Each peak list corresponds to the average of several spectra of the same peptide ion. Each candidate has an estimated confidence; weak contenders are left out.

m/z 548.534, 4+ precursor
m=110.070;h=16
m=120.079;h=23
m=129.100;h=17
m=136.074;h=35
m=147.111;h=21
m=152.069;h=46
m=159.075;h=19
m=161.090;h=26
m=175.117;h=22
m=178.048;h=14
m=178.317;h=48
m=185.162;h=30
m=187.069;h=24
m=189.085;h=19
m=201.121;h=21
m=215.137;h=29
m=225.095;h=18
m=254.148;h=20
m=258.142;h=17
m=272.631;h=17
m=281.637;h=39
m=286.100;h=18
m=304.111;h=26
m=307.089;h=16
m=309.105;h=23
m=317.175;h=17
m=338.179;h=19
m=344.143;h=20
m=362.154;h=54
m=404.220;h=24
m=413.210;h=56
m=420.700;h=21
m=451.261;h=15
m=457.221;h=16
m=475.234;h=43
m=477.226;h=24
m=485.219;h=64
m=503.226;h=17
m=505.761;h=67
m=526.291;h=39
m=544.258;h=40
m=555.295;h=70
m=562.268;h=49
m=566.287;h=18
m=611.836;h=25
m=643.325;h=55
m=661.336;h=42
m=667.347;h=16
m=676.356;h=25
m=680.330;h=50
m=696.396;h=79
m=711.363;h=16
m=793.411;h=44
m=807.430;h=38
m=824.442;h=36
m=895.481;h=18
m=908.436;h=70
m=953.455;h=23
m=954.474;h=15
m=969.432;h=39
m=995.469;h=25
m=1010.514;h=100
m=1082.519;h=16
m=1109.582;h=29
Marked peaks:
y9+	1010.51
y6+	696.40
y10++	555.30
y9++	505.76
b8++	485.22
y3+	413.21
b6-H2O+	643.33
b3+	362.15
b5+	562.27
b4+	475.23
b6+	661.34
y4+	526.29
b8+	969.43
b5++	281.64
y7-NH3+	807.43
imm Y	136.07
y10+	1109.58
y12++	676.36
y11++	611.84
y7-NH3++	404.22
int. GE	187.07
int. Y(ox)E	309.11
y1+	147.11
int. IS	201.12
b7++	420.70
b3-H2O+	344.14
int. HIS	338.18
int. GE-CO	159.08
b2+	225.10
y2-H2O+	258.14
y1-H2O+	129.10
b5-H2O++	272.63
imm H	110.07
b4-H2O+	457.22
y12-H2O++	667.35
b9+	1082.52
Peptide call: SHHISVY(ox)EIVGEQGLLHEK
Certainty: confident, 99%
Formula: C97H151N27O31
Calculated monoisotopic mass: 2190.1069 Da
Matched intensity: 62%
From protein: 6-phosphogluconolactonase (pgl, P52697)
Species: Escherichia coli
Order taken from the database: S1-H2, G11-Q13, G14-L15, H17-E18

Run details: The analysed material came from Escherichia coli. Fragmentation = HCD.